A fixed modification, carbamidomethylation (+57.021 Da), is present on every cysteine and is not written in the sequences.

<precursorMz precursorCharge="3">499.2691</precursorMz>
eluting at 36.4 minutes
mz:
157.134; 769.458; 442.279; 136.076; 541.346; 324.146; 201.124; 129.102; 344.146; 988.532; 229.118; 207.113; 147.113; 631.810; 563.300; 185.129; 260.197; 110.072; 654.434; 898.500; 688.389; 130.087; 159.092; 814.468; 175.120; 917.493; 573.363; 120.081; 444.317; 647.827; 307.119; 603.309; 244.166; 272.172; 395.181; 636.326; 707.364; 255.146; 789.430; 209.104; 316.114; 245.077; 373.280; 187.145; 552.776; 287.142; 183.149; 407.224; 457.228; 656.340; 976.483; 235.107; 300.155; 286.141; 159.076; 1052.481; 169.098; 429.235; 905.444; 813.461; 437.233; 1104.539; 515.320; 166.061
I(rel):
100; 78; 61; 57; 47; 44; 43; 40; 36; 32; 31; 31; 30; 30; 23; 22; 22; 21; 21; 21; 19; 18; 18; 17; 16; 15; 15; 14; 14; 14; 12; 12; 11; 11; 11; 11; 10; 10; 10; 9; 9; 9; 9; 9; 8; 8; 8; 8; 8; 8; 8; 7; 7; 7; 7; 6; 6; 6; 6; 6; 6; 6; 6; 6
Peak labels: 110.072 immonium H, 129.102 y(1)-H2O, 130.087 y(1)-NH3, 147.113 y(1), 157.134 a(2), 159.092 immonium W, 185.129 b(2), 187.145 y(3)²⁺, 260.197 y(2), 316.114 internal DEA, 373.280 y(3), 395.181 internal WHA, 437.233 internal LWH, 444.317 y(4), 563.300 y(11)²⁺, 573.363 y(5), 636.326 b(6), 647.827 y(12)-NH3²⁺, 656.340 y(12)²⁺, 688.389 y(6), 707.364 b(7), 789.430 y(7), 917.493 y(9), 988.532 y(10), 1052.481 b(10)
First choice: ALWHAGATDEALLK 99%
Modifications: none
Formula: C68H106N18O20
Theoretical neutral mass: 1494.7831 Da
Error: +1.6 ppm
Matched intensity: 40%
Cleavages seen: 12 of 13
Measured neutral mass: 1494.785 Da
Residues whose order the peaks leave open: A1-L2

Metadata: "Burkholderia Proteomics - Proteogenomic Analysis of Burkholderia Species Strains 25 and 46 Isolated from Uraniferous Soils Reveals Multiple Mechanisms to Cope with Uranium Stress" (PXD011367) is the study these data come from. Source species: Burkholderia sp. H5.7(2011). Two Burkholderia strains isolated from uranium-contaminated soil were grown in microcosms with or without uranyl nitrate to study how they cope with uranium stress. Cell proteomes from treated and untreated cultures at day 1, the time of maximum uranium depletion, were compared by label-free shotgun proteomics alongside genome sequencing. Sample details: strain: SRS-46; genome: SAMN08567954; material: cells; treatment: untreated (no uranium); dose: 0 µM uranium; time: 1 day; medium: 4 M medium with 0.04% yeast extract. Proteins were digested with trypsin. Instrument | Q Exactive.